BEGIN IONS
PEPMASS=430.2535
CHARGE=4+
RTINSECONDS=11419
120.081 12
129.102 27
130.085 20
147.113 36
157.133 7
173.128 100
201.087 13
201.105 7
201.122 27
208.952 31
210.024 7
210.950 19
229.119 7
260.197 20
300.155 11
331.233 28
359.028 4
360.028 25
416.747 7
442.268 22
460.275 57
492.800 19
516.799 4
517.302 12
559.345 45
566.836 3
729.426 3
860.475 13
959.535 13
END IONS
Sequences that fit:
1. SIKDKFLPMVVEALK: 99%
Mods: none
Error: +0.0 ppm
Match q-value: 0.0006
Organism: Pseudomonas putida
Measured neutral mass: 1716.985 Da
Residues the ladder does not order: S1-I2, K3-L7, P8-V10
Matched peaks: 120.081 = imm. F; 129.102 = y1-H2O; 130.085 = y1-NH3; 147.113 = y1; 173.128 = a2; 201.087 = int. EA; 201.122 = b2; 229.119 = int. VE; 260.197 = y2; 300.155 = int. VEA; 331.233 = y3; 416.747 = b7 2+; 442.268 = y4-H2O; 460.275 = y4; 559.345 = y5

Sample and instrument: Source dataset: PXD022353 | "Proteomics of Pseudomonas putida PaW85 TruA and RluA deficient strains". Origin (species): Pseudomonas putida KT2440. Sample details: strain: PaW85 (KT2440 isogenic); material: whole cells; genotype: truA deletion; medium: M9 glucose + casamino acids; time: mid-log phase. Digestion was done with trypsin. Spectrometer: LTQ Orbitrap XL.